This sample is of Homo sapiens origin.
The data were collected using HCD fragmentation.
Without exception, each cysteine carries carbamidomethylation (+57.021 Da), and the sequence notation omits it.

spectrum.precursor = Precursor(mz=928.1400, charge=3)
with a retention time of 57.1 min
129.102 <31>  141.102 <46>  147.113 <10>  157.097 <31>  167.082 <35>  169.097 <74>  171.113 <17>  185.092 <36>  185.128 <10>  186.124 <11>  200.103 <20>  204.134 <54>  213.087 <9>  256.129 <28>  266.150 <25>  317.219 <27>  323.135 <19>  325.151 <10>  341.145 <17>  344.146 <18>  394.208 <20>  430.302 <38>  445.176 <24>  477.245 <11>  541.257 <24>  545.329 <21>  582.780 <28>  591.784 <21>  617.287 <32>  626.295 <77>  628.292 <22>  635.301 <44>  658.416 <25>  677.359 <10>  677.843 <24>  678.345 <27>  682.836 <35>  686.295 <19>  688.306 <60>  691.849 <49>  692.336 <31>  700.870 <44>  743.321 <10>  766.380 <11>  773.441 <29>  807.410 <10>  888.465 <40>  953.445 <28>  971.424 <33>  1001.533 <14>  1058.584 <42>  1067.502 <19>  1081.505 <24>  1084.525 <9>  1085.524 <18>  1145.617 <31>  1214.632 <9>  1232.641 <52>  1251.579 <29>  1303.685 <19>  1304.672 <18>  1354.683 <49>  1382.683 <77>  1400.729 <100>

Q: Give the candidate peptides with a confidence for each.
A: PSMESRPPAQTSLPASSGLDDLDLLGK
Confidence in the match: 99%
Close rivals: none close

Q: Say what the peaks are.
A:
1400.729  y14
1382.683  b13
626.295  b12-H2O 2+
169.097  int. PA
688.306  b6
204.134  y2
1232.641  y12
1354.683  a13
691.849  b13 2+
141.102  int. PA-CO
700.870  y14 2+
635.301  b12 2+
1058.584  y10
888.465  y8
430.302  y4
185.092  b2
167.082  b2-H2O
682.836  b13-H2O 2+
157.097  a2
1145.617  y11
129.102  y1-H2O
773.441  y7
1251.579  b12-H2O
953.445  b9
582.780  b11-H2O 2+
256.129  int. PAS
317.219  y3
266.150  int. PPA
658.416  y6
541.257  b10 2+
1081.505  b10
445.176  b4
591.784  b11 2+
545.329  y5
200.103  int. AQ
394.208  int. PPAQ
1303.685  y13
344.146  int. LDD
171.113  int. GL
186.124  y2-H2O
147.113  y1
1214.632  y12-H2O

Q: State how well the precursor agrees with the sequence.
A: The theoretical value, m/z 928.1358, yields a relative error of +4.6 ppm.

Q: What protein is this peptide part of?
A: ADP-ribosylation factor-binding protein GGA1 (GGA1, Q9UJY5), residues 402 to 428.

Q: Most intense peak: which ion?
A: At m/z 1400.729: y14, corresponding to the last 14 residues (PASSGLDDLDLLGK), charge 1+.